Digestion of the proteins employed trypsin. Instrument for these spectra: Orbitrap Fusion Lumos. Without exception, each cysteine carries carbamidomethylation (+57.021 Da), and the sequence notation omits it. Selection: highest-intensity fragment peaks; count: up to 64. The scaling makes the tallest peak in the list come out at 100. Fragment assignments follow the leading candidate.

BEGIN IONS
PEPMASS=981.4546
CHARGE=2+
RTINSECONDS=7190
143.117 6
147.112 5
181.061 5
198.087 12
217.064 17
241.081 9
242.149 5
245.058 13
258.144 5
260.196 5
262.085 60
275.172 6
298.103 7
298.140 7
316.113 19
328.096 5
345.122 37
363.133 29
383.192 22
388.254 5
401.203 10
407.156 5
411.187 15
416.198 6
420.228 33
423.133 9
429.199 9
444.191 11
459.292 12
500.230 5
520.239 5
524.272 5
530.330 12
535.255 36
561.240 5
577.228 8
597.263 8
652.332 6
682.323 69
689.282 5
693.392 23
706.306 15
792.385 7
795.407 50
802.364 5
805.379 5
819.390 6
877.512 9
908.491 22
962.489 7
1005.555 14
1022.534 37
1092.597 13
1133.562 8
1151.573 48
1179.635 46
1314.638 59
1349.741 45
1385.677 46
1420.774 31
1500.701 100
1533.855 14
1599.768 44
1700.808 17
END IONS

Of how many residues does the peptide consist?
It contains 16 residues.

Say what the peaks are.
147.112 is y_1 | 260.196 is y_2 | 420.228 is y_3 | 535.255 is y_4 | 682.323 is y_5 | 795.407 is y_6 | 908.491 is y_7 | 1022.534 is y_8 | 1151.573 is y_9 | 1314.638 is y_10 | 1385.677 is y_11 | 1500.701 is y_12 | 1599.768 is y_13 | 1700.808 is y_14 | 262.085 is b_2 | 363.133 is b_3 | 577.228 is b_5 | 1133.562 is y_9-18 | 198.087 is b_2-64 | 245.058 is b_2-17 | 345.122 is b_3-18 | 444.191 is b_4-18 | 407.156 is internal YEN | 423.133 is internal FDC | 520.239 is internal YENL

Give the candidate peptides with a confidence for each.
M(ox)NTVDAYENLLFDCLK, probability 0.99
Likely interfering peptide: EEGILAGISSGAAIYAAIQK (2+), giving 275.172 is y_2 | 316.113 is b_3 | 388.254 is y_3 | 429.199 is b_4 | 459.292 is y_4 | 530.330 is y_5 | 693.392 is y_6 | 877.512 is y_8 | 1092.597 is y_11 | 1179.635 is y_12 | 1349.741 is y_14 | 1420.774 is y_15 | 1533.855 is y_16